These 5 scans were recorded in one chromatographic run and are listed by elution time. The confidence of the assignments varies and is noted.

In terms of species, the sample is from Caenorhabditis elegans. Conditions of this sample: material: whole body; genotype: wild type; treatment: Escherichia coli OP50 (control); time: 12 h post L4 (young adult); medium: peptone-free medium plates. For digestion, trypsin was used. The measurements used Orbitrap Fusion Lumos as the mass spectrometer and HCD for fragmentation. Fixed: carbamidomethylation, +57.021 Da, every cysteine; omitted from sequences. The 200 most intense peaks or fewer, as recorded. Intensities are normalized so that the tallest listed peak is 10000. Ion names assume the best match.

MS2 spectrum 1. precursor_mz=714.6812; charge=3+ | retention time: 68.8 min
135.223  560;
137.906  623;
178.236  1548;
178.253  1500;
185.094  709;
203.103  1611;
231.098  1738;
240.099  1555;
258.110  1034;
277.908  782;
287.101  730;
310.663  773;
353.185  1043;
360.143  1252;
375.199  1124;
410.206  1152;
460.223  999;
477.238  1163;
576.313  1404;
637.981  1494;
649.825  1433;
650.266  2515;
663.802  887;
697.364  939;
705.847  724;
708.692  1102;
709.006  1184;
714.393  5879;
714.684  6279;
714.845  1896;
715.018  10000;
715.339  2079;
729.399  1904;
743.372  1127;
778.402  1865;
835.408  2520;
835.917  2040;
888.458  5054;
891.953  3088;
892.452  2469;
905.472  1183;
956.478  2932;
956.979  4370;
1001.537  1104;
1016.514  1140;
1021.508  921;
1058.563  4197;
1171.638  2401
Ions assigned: 477.238 = y4, 576.313 = y5, 649.825 = y12(2+), 778.402 = y14(2+), 835.408 = y15(2+), 891.953 = y16(2+), 956.478 = y17(2+), 231.098 = b2, 360.143 = b3, 460.223 = y4-17, 697.364 = b6-18, 203.103 = a2, 708.692 = p-18(3+), 709.006 = p-17(3+), 714.684 = p(3+), 715.018 = p(3+) 13C, 835.917 = y15(2+) 13C, 892.452 = y16(2+) 13C, 956.979 = y17(2+) 13C
Rank 1: TEELNKEVASNSELVQSSR plus a sodium ion in place of a proton (+21.982 Da), site not determined, 40% / something unlisted, 60%

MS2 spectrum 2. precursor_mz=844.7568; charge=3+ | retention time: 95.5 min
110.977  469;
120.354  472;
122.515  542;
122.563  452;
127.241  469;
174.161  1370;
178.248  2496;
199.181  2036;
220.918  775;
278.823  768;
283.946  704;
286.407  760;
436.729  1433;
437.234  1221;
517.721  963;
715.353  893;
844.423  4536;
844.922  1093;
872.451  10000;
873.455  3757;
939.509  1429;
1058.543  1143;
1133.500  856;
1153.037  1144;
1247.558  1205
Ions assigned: 872.451 = y7, 436.729 = y7(2+), 1058.543 = y9, 715.353 = y12(2+), 939.509 = b8, 199.181 = a2, 844.423 = p(3+), 437.234 = y7(2+) 13C, 873.455 = y7 13C
Rank 1: LIGWRPTDYQENSVPEEVKDR selected as M+1, 90%
Modified residues: none
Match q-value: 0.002
Source protein: Sodium/potassium-transporting ATPase subunit beta-1 (nkb-1, Q93235)
Taxon: Caenorhabditis elegans

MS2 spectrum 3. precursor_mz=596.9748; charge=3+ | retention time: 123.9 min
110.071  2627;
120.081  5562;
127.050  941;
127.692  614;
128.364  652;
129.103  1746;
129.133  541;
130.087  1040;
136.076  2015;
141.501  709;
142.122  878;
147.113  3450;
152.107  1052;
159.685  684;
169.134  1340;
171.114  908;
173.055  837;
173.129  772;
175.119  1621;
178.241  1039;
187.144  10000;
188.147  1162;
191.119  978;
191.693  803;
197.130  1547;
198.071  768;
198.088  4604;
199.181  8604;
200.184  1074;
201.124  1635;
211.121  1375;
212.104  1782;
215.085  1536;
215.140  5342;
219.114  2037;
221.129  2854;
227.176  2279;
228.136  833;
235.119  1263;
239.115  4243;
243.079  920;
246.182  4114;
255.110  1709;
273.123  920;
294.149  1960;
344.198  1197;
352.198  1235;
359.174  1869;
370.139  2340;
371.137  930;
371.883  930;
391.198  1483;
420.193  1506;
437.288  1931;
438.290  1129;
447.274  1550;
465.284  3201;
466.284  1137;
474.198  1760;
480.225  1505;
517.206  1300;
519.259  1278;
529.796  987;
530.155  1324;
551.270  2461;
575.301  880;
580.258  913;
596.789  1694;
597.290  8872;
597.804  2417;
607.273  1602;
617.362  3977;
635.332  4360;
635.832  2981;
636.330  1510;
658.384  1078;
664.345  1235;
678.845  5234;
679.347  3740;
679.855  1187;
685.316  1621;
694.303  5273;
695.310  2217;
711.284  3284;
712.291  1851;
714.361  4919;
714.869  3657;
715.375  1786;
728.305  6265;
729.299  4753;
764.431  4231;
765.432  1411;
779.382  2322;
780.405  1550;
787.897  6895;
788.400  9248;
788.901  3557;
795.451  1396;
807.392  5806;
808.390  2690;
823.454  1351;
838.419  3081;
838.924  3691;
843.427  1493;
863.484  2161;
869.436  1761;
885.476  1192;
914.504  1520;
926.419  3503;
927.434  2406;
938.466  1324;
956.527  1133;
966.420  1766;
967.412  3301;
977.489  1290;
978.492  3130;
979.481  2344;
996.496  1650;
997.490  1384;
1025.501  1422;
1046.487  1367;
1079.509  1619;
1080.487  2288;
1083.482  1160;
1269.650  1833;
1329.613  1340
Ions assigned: 147.113 = y1, 246.182 = y2, 173.129 = y3(2+), 617.362 = y6, 764.431 = y7, 1269.650 = y12, 635.332 = y12(2+), 678.845 = y13(2+), 714.361 = y14(2+), 787.897 = y15(2+), 838.419 = y16(2+), 215.140 = b2, 926.419 = b9, 1025.501 = b10, 129.103 = y1-18, 130.087 = y1-17, 779.382 = y15-17(2+), 197.130 = b2-18, 344.198 = b3-18, 187.144 = a2, 255.110 = internal SNA-18, 273.123 = internal SNA, 120.081 = imm. F, 188.147 = a2 13C, 635.832 = y12(2+) 13C, 636.330 = y12(2+) 13C2, 679.347 = y13(2+) 13C, 679.855 = y13(2+) 13C2, 714.869 = y14(2+) 13C, 715.375 = y14(2+) 13C2, 765.432 = y7 13C, 788.400 = y15(2+) 13C, 788.901 = y15(2+) 13C2, 838.924 = y16(2+) 13C
Rank 1: LTFASPDTAVFSNAVVK with a sodium ion in place of a proton (+21.982 Da) (unlocalised), 90%
Source protein: ATP synthase subunit delta, mitochondrial (F58F12.1, Q09544)
Taxon: Caenorhabditis elegans

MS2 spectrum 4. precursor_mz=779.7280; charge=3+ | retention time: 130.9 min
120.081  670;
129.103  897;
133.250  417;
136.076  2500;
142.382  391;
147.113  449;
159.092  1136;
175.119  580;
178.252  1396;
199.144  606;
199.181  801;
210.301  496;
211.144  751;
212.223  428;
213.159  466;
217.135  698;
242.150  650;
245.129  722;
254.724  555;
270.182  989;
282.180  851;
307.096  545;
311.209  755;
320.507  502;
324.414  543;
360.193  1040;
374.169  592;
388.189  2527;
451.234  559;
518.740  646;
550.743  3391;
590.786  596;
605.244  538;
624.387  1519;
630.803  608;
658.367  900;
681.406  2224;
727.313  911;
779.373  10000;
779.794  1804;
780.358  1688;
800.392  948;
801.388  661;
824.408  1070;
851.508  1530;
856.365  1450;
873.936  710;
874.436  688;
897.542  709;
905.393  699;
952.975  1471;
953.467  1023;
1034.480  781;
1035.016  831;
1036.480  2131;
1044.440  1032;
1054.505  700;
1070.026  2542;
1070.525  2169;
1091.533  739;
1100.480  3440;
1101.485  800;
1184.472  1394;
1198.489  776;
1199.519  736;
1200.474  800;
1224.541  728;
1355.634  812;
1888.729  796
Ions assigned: 175.119 = y1, 624.387 = y6, 681.406 = y7, 851.508 = y9, 824.408 = y16(2+), 873.936 = y17(2+), 952.975 = y19(2+), 1070.026 = y21(2+), 199.144 = b2, 270.182 = b3, 1044.440 = b10, 1355.634 = b13, 1224.541 = b12-18, 282.180 = internal PAI, 136.076 = imm. Y, 874.436 = y17(2+) 13C, 1070.525 = y21(2+) 13C
Rank 1: VVAYSAVGCDPTIMGIGPAPAIR with a sodium ion in place of a proton (+21.982 Da); the site is not settled, 90%
Source protein: 3-ketoacyl-CoA thiolase, mitochondrial (acaa-2, O45552)
Taxon: Caenorhabditis elegans

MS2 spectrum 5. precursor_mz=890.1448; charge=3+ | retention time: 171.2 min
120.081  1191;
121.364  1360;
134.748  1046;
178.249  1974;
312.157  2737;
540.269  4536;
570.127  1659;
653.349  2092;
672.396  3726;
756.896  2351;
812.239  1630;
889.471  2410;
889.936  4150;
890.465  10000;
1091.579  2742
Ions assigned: 672.396 = y6, 1091.579 = y10, 312.157 = b3, 540.269 = b5, 653.349 = b6
Rank 1: (+26)-DGIIDLLAGTAGGIANVYAGQPLDTVK, 35% / something unlisted, 65%